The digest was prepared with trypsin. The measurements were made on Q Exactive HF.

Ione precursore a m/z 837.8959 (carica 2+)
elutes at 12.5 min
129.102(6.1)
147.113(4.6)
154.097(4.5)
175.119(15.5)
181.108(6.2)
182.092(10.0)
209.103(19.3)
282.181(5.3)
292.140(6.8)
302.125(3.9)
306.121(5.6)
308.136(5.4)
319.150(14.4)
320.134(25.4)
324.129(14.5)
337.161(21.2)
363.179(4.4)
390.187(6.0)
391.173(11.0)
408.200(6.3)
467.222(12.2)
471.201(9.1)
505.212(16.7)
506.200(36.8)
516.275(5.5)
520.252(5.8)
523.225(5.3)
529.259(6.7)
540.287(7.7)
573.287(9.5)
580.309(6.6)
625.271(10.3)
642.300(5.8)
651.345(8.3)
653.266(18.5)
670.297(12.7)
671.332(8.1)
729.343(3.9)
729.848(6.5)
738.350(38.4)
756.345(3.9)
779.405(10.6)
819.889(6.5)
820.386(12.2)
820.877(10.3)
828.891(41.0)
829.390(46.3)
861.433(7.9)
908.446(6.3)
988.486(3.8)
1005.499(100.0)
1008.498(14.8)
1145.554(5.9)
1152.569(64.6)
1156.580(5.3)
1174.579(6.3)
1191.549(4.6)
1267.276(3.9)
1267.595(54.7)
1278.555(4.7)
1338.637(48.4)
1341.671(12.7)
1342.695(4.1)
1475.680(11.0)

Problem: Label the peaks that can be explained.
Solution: 175.119 y(1), 467.222 y(3), 580.309 y(4), 651.345 y(5), 779.405 y(6), 908.446 y(7), 1005.499 y(8), 1152.569 y(9), 1267.595 y(10), 1338.637 y(11), 1475.680 y(12), 738.350 y(12)++, 337.161 b(3), 408.200 b(4), 523.225 b(5), 670.297 b(6), 729.343 y(12)-H2O++, 182.092 b(2)-H2O, 319.150 b(3)-H2O, 320.134 b(3)-NH3, 390.187 b(4)-H2O, 391.173 b(4)-NH3, 505.212 b(5)-H2O, 506.200 b(5)-NH3, 653.266 b(6)-NH3, 1191.549 b(11)-NH3, 642.300 a(6), 828.891 p-H2O++, 829.390 p-NH3++, 181.108 int. AH-CO, 209.103 int. AH, 324.129 int. HAD, 471.201 int. HADF, 729.848 y(12)-H2O++ isotope

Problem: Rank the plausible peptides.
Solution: QAHADFPEQAIYER, near certain

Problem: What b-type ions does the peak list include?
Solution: b3, b4, b5 and b6.

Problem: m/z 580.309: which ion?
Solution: The ion observed at m/z 580.309 is y(4). It represents the last 4 residues (IYER), charge 1+.